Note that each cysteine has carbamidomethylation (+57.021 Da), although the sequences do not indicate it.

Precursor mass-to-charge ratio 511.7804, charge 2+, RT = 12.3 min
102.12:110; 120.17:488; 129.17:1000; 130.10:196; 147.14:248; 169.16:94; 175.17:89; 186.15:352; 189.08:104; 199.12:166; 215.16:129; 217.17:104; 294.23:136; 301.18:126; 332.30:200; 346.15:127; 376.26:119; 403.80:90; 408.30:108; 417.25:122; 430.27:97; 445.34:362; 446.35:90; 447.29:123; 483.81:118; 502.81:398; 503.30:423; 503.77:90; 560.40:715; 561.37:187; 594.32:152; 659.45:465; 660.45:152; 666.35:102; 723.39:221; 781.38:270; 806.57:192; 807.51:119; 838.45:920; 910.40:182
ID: ESFVDIGKK
Confidence: 99%
Elemental formula: C46H75N11O15; Calculated mass: 1021.5444 Da; Matched intensity: 57%; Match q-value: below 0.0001; From protein: Transcriptional regulator, AsnC family (Nmar_1292, A9A1K9); Location: 20-28; Neutral mass: 1021.546 Da; Order not shown by the fragments: G7-K8
Matched peaks: 102.12 = a1; 120.17 = imm(F); 129.17 = y1-H2O; 147.14 = y1; 189.08 = a2; 199.12 = b2-H2O; 217.17 = b2; 332.30 = y3; 346.15 = b3-H2O; 403.80 = y7^2; 445.34 = y4; 446.35 = y4 M+1; 447.29 = y8^2; 502.81 = precursor-H2O^2; 560.40 = y5; 561.37 = y5 M+1; 659.45 = y6; 660.45 = y6 M+1; 806.57 = y7; 807.51 = y7 M+1

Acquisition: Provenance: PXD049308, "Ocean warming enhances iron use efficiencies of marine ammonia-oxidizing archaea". Organism of origin: Nitrosopumilus maritimus SCM1. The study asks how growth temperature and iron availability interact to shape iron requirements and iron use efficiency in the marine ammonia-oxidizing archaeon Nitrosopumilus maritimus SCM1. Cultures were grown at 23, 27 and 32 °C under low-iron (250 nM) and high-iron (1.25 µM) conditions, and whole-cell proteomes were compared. enzyme=trypsin. What were the spectra measured on? Orbitrap Fusion. Fragments were measured at unit resolution, so match them within 0.5 m/z.